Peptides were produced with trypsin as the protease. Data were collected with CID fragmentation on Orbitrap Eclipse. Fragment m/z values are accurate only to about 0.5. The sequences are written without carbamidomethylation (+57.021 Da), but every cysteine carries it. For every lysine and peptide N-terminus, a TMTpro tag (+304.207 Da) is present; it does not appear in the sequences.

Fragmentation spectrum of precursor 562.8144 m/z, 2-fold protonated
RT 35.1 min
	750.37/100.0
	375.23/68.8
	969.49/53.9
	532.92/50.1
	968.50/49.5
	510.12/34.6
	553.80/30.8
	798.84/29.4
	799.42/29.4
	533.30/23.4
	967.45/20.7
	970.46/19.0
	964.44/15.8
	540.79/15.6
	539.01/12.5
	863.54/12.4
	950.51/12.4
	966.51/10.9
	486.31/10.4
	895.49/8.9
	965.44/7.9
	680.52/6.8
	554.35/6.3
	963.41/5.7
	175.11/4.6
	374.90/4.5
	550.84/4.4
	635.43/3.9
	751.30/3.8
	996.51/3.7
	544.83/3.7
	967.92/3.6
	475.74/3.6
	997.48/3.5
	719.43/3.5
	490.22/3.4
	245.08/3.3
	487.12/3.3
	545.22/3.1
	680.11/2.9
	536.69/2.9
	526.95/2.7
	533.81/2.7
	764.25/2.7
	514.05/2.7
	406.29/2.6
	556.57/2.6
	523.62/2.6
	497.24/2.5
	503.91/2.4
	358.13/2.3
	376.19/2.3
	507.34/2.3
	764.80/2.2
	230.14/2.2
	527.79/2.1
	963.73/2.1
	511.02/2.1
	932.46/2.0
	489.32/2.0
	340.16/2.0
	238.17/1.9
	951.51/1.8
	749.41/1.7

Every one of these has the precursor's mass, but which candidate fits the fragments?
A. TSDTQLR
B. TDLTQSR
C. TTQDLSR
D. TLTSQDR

(C)
b and y ions matched: 4 for A, 5 for B, 10 for C and 4 for D.

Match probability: 99%
Fragment matches:
175.11 → y1+
245.08 → y2-NH3+
358.13 → y3-NH3+
375.23 → y3+
376.19 → y3+ isotope
406.29 → b1+
489.32 → b2-H2O+
490.22 → y4+
507.34 → b2+
553.80 → precursor-H2O++
635.43 → b3+
719.43 → y6+
750.37 → b4+
751.30 → b4+ isotope
863.54 → b5+
932.46 → b6-H2O+
950.51 → b6+
951.51 → b6+ isotope